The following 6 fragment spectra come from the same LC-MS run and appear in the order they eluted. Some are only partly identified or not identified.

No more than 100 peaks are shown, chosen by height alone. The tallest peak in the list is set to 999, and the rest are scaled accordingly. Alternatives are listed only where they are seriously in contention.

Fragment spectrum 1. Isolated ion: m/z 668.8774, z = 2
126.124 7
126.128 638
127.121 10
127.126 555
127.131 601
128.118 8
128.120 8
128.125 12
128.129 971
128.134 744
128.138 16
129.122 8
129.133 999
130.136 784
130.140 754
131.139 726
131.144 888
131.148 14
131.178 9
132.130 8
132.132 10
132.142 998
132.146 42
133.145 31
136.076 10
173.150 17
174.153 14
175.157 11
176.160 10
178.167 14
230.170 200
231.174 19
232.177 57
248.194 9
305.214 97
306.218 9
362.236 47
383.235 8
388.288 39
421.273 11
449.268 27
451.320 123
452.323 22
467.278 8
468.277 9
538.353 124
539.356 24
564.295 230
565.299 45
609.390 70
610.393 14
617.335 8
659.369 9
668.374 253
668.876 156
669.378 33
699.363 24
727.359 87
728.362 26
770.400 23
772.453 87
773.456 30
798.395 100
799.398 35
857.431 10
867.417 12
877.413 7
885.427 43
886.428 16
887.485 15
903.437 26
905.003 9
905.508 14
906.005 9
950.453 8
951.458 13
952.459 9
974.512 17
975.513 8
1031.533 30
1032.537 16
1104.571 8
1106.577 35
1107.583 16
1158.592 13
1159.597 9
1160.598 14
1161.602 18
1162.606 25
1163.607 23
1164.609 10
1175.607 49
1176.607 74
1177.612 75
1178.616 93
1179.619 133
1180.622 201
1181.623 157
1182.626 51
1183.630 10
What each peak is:
- 451.320: y1
- 538.353: y2
- 609.390: y3
- 772.453: y4
- 887.485: y5
- 974.512: y6
- 362.236: b1
- 449.268: b2
- 564.295: b3
- 727.359: b4
- 798.395: b5
- 885.427: b6
- 867.417: b6-H2O
- 421.273: a2
- 699.363: a4
- 770.400: a5
- 857.431: a6
- 659.369: prec-H2O++
- 668.374: prec++
- 136.076: immonium Y
- 305.214: cleaved tag
- 126.124: tag reporter
- 126.128: tag reporter
- 127.121: tag reporter
- 127.126: tag reporter
- 127.131: tag reporter
- 128.125: tag reporter
- 128.129: tag reporter
- 128.134: tag reporter
- 128.138: tag reporter
- 129.133: tag reporter
- 130.136: tag reporter
- 130.140: tag reporter
- 131.139: tag reporter
- 131.144: tag reporter
- 131.148: tag reporter
- 132.142: tag reporter
- 132.146: tag reporter
- 133.145: tag reporter
- 306.218: cleaved tag 13C
- 452.323: y1 13C
- 539.356: y2 13C
- 565.299: b3 13C
- 610.393: y3 13C
- 668.876: prec++ 13C
- 669.378: prec++ 13C2
- 728.362: b4 13C
- 773.456: y4 13C
- 799.398: b5 13C
- 886.428: b6 13C
- 975.513: y6 13C
Suggested sequence: [TMTpro]-GSDYASK[TMTpro] via the M+1 peak
How sure: 0.99
Molecular formula: C46[13C]14H96N10[15N]4O19

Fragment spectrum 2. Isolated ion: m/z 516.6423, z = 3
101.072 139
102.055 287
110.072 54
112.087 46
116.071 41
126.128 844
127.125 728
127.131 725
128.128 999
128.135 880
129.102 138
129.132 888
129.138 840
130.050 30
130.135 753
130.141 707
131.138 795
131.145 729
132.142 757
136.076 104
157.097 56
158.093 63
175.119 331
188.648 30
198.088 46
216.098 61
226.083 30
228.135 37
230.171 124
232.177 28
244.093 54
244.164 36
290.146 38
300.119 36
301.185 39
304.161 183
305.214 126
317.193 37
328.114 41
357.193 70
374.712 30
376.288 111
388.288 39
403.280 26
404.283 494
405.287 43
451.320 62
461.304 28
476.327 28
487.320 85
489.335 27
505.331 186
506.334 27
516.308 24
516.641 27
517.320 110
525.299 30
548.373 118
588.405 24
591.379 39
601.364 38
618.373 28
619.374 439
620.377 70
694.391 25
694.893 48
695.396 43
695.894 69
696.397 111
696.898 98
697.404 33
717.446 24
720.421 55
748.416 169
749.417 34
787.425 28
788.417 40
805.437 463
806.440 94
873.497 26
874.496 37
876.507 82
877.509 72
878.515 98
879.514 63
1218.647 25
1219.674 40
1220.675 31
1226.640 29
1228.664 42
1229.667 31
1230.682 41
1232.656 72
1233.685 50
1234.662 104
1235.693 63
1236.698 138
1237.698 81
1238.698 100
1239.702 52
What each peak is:
- 175.119: y1
- 304.161: y2
- 476.327: b3++
- 158.093: y1-NH3
- 516.308: prec+++
- 102.055: immonium E
- 112.087: immonium R-NH3
- 136.076: immonium Y
- 305.214: cleaved tag
- 126.128: tag reporter
- 127.125: tag reporter
- 127.131: tag reporter
- 128.128: tag reporter
- 128.135: tag reporter
- 129.132: tag reporter
- 129.138: tag reporter
- 130.135: tag reporter
- 130.141: tag reporter
- 131.138: tag reporter
- 131.145: tag reporter
- 132.142: tag reporter
- 516.641: prec+++ 13C
Suggested sequence: [TMTpro]-K[TMTpro]LTYEER via the M+1 peak
How sure: 0.65
Other candidates: something unlisted - 0.35

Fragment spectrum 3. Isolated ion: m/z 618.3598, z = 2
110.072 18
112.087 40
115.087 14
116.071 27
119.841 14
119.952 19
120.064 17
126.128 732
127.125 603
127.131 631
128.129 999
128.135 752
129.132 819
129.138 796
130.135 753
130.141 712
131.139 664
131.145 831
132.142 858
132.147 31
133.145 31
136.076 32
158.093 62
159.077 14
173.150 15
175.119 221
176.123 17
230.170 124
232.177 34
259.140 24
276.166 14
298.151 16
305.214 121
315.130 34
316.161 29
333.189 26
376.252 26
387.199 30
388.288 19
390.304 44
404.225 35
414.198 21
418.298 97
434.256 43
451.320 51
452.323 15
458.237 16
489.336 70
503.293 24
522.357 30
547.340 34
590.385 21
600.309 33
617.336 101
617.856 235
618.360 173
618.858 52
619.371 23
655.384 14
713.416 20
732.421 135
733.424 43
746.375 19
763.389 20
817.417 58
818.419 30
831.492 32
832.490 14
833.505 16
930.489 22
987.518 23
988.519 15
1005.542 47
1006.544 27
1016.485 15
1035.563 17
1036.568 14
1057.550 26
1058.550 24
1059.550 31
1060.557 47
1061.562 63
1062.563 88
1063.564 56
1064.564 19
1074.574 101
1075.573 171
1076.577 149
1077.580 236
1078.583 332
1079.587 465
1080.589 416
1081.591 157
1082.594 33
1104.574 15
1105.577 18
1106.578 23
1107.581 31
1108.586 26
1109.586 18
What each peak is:
- 175.119: y1
- 276.166: y2
- 333.189: y3
- 404.225: y4
- 503.293: y5
- 746.375: y7
- 817.417: y8
- 418.298: b1
- 489.336: b2
- 732.421: b4
- 831.492: b5
- 158.093: y1-NH3
- 259.140: y2-NH3
- 316.161: y3-NH3
- 387.199: y4-NH3
- 600.309: y6-NH3
- 390.304: a1
- 590.385: a3
- 617.856: prec++
- 315.130: int AEN
- 414.198: int AENV
- 112.087: immonium R-NH3
- 305.214: cleaved tag
- 126.128: tag reporter
- 127.125: tag reporter
- 127.131: tag reporter
- 128.129: tag reporter
- 128.135: tag reporter
- 129.132: tag reporter
- 129.138: tag reporter
- 130.135: tag reporter
- 130.141: tag reporter
- 131.139: tag reporter
- 131.145: tag reporter
- 132.142: tag reporter
- 132.147: tag reporter
- 133.145: tag reporter
- 176.123: y1 13C
- 618.360: prec++ 13C
- 618.858: prec++ 13C2
- 733.424: b4 13C
- 818.419: y8 13C
- 832.490: b5 13C
Suggested sequence: [TMTpro]-LAENVAGTR via the M+1 peak
How sure: 0.99
Molecular formula: C46[13C]7H92N14[15N]2O17

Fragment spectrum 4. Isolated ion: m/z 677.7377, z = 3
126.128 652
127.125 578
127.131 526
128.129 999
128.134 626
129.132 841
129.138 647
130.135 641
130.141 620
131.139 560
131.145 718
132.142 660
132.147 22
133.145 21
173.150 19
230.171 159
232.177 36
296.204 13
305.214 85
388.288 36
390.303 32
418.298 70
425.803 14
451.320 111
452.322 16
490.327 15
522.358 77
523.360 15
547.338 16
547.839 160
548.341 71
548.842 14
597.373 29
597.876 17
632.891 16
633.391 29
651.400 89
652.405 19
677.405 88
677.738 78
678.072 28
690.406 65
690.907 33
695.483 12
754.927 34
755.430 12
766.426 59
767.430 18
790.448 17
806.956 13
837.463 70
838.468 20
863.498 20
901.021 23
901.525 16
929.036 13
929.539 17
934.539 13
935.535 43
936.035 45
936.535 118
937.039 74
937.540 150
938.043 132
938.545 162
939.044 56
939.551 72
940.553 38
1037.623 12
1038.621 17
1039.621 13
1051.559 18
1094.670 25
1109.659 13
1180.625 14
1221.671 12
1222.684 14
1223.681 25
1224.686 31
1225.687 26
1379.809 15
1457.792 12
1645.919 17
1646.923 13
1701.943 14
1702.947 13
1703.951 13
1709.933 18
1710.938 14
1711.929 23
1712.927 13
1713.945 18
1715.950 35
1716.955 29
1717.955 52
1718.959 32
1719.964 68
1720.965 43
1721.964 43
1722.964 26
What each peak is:
- 451.320: y1
- 522.358: y2
- 651.400: y3
- 766.426: y4
- 837.463: y5
- 936.535: y6
- 1051.559: y7
- 806.956: y9++
- 418.298: b1
- 425.803: b2++
- 490.327: b3++
- 1094.670: b4
- 547.839: b4++
- 597.373: b5++
- 632.891: b6++
- 1379.809: b7
- 690.406: b7++
- 754.927: b8++
- 790.448: b9++
- 633.391: y3-H2O
- 390.303: a1
- 677.405: prec+++
- 305.214: cleaved tag
- 126.128: tag reporter
- 127.125: tag reporter
- 127.131: tag reporter
- 128.129: tag reporter
- 128.134: tag reporter
- 129.132: tag reporter
- 129.138: tag reporter
- 130.135: tag reporter
- 130.141: tag reporter
- 131.139: tag reporter
- 131.145: tag reporter
- 132.142: tag reporter
- 132.147: tag reporter
- 133.145: tag reporter
- 452.322: y1 13C
- 523.360: y2 13C
- 548.341: b4++ 13C
- 548.842: b4++ 13C2
- 597.876: b5++ 13C
- 652.405: y3 13C
- 677.738: prec+++ 13C
- 678.072: prec+++ 13C2
- 690.907: b7++ 13C
- 755.430: b8++ 13C
- 767.430: y4 13C
- 838.468: y5 13C
- 937.540: y6 13C
- 938.545: y6 13C2
- 939.551: y6 13C3
Suggested sequence: [TMTpro]-LK[TMTpro]EDVADEAK[TMTpro] via the M+1 peak
How sure: 0.99
Molecular formula: C71[13C]21H155N15[15N]6O28

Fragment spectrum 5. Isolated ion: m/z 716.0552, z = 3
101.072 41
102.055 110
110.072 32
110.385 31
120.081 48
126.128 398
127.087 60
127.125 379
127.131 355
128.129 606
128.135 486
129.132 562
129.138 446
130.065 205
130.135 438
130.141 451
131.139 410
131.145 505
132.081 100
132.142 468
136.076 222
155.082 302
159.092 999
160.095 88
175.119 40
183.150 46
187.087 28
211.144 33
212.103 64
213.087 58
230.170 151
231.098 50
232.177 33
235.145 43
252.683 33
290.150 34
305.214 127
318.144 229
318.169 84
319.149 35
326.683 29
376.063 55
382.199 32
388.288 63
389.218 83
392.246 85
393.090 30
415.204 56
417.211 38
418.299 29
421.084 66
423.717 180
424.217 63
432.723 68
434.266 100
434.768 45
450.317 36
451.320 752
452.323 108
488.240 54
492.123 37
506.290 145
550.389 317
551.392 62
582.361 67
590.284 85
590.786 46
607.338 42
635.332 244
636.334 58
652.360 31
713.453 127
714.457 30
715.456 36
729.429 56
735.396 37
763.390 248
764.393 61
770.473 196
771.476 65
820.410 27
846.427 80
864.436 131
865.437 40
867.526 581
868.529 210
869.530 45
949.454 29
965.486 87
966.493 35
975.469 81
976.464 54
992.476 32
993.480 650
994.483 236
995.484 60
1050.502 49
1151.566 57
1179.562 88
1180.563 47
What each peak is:
- 451.320: y1
- 550.389: y2
- 713.453: y3
- 770.473: y4
- 867.526: y5
- 434.266: y5++
- 392.246: b1
- 506.290: b2
- 635.332: b3
- 763.390: b4
- 864.436: b5
- 993.480: b6
- 1179.562: b7
- 846.427: b5-H2O
- 975.469: b6-H2O
- 607.338: a3
- 735.396: a4
- 965.486: a6
- 1151.566: a7
- 127.087: int PG-CO
- 155.082: int PG
- 213.087: int TE-H2O
- 231.098: int TE
- 318.144: int PGY
- 417.211: int VPGY
- 101.072: immonium Q
- 102.055: immonium E
- 136.076: immonium Y
- 159.092: immonium W
- 305.214: cleaved tag
- 126.128: tag reporter
- 127.125: tag reporter
- 127.131: tag reporter
- 128.129: tag reporter
- 128.135: tag reporter
- 129.132: tag reporter
- 129.138: tag reporter
- 130.135: tag reporter
- 130.141: tag reporter
- 131.139: tag reporter
- 131.145: tag reporter
- 132.142: tag reporter
- 160.095: immonium W 13C
- 319.149: int PGY 13C
- 434.768: y5++ 13C
- 452.323: y1 13C
- 551.392: y2 13C
- 636.334: b3 13C
- 714.457: y3 13C
- 764.393: b4 13C
- 771.476: y4 13C
- 865.437: b5 13C
- 868.529: y5 13C
- 869.530: y5 13C2
- 966.493: a6 13C
- 994.483: b6 13C
- 995.484: b6 13C2
- 1180.563: b7 13C
Suggested sequence: [TMTpro]-SNEQTEWVPGYVK[TMTpro] via the M+1 peak
How sure: 0.99
Molecular formula: C85[13C]14H151N19[15N]4O29

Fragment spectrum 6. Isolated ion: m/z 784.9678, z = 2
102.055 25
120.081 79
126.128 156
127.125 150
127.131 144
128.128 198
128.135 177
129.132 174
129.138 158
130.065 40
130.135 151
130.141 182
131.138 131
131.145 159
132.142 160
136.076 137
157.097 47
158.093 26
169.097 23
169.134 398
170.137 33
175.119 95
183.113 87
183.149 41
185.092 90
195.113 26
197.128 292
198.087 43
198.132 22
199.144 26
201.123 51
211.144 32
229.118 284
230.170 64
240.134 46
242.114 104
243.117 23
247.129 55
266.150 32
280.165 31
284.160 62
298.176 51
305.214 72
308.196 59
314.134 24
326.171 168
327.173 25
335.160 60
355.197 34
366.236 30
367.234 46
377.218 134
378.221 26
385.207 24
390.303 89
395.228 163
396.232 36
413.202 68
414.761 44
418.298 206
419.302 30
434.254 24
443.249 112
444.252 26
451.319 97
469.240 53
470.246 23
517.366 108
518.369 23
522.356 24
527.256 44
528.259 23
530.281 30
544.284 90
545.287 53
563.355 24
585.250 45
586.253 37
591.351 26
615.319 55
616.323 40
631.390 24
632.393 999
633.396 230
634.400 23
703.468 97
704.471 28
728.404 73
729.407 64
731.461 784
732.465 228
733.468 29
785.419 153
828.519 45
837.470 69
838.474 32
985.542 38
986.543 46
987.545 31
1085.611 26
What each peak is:
- 247.129: y2
- 443.249: y4
- 530.281: y5
- 837.470: y8
- 418.298: b1
- 517.366: b2
- 632.393: b3
- 731.461: b4
- 828.519: b5
- 229.118: y2-H2O
- 390.303: a1
- 703.468: a4
- 157.097: int SP-CO
- 169.134: int VP-CO
- 183.113: int LS-H2O
- 183.149: int PL-CO
- 185.092: int SP
- 195.113: int PP
- 197.128: int VP
- 201.123: int LS
- 211.144: int PL
- 266.150: int SPV-H2O
- 280.165: int PLS-H2O
- 284.160: int SPV
- 298.176: int PLS
- 308.196: int PPL
- 326.171: int PVE
- 395.228: int PPLS
- 413.202: int SPVE
- 591.351: int PPLSPV
- 102.055: immonium E
- 305.214: cleaved tag
- 126.128: tag reporter
- 127.125: tag reporter
- 127.131: tag reporter
- 128.128: tag reporter
- 128.135: tag reporter
- 129.132: tag reporter
- 129.138: tag reporter
- 130.135: tag reporter
- 130.141: tag reporter
- 131.138: tag reporter
- 131.145: tag reporter
- 132.142: tag reporter
- 170.137: int VP-CO 13C
- 198.132: int VP 13C
- 327.173: int PVE 13C
- 396.232: int PPLS 13C
- 419.302: b1 13C
- 444.252: y4 13C
- 518.369: b2 13C
- 633.396: b3 13C
- 634.400: b3 13C2
- 704.471: a4 13C
- 732.465: b4 13C
- 733.468: b4 13C2
- 838.474: y8 13C
Suggested sequence: [TMTpro]-LVDVPPLSPVEV via the M+1 peak
How sure: 0.99
Molecular formula: C67[13C]7H123N13[15N]2O21

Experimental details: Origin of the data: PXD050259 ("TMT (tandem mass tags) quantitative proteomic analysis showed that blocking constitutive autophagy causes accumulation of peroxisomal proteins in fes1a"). Origin (species): Arabidopsis thaliana. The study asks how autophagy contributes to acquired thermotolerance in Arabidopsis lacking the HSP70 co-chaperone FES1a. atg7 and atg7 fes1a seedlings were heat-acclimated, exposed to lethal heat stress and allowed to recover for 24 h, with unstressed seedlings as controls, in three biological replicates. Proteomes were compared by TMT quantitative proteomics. The sample: material: seedlings; medium: MS solid medium. Protein cleavage by trypsin. Data were collected with HCD fragmentation on Q Exactive HF.